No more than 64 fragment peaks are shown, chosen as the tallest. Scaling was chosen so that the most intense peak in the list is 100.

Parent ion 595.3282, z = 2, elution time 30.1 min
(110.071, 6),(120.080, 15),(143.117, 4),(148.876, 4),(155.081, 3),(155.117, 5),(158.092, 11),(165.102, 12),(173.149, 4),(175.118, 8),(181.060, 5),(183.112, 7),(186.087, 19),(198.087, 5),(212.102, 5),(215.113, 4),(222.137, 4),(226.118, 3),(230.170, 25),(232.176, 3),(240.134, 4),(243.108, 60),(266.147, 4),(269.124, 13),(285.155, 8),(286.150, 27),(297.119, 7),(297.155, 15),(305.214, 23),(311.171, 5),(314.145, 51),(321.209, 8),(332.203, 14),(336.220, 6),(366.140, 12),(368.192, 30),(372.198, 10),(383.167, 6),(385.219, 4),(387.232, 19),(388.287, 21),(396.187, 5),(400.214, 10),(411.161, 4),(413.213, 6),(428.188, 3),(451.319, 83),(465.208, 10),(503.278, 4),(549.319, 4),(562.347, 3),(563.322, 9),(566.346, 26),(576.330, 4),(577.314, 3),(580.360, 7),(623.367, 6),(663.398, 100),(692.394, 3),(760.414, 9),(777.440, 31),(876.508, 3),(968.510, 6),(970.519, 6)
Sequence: GANAVNPDK(tmtpro)
Match confidence: confident
Error: -0.4 ppm | Backbone bonds with an ion: 6 of 8 | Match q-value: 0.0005 | Protein: Multifunctional procollagen lysine hydroxylase and glycosyltransferase LH3 (Plod3, Q9R0E1) | Protein positions: 33-41
Ions assigned:
(110.071, 6) ?,(120.080, 15) ?,(143.117, 4) ?,(148.876, 4) ?,(155.081, 3) ?,(155.117, 5) ?,(158.092, 11) internal AN-CO,(165.102, 12) ?,(173.149, 4) ?,(175.118, 8) ?,(181.060, 5) ?,(183.112, 7) ?,(186.087, 19) internal AN,(198.087, 5) ?,(212.102, 5) internal NP,(215.113, 4) a3,(222.137, 4) ?,(226.118, 3) ?,(230.170, 25) ?,(232.176, 3) ?,(240.134, 4) ?,(243.108, 60) b3,(266.147, 4) ?,(269.124, 13) ?,(285.155, 8) internal NAV,(286.150, 27) a4,(297.119, 7) b4-NH3,(297.155, 15) ?,(305.214, 23) tag ion,(311.171, 5) internal VNP,(314.145, 51) b4,(321.209, 8) ?,(332.203, 14) ?,(336.220, 6) ?,(366.140, 12) ?,(368.192, 30) ?,(372.198, 10) ?,(383.167, 6) ?,(385.219, 4) a5,(387.232, 19) ?,(388.287, 21) ?,(396.187, 5) b5-NH3,(400.214, 10) ?,(411.161, 4) ?,(413.213, 6) b5,(428.188, 3) ?,(451.319, 83) y1,(465.208, 10) ?,(503.278, 4) ?,(549.319, 4) y2-NH3,(562.347, 3) ?,(563.322, 9) ?,(566.346, 26) y2,(576.330, 4) ?,(577.314, 3) ?,(580.360, 7) ?,(623.367, 6) ?,(663.398, 100) y3,(692.394, 3) ?,(760.414, 9) y4-NH3,(777.440, 31) y4,(876.508, 3) y5,(968.510, 6) ?,(970.519, 6) ?

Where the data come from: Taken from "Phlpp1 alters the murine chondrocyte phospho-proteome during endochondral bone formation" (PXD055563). Sample from Mus musculus. Experimental condition: material: chondrocytes; extract: total protein (unenriched); fraction: 11. The protease here was trypsin. Mass spectrometer: Orbitrap Fusion Lumos.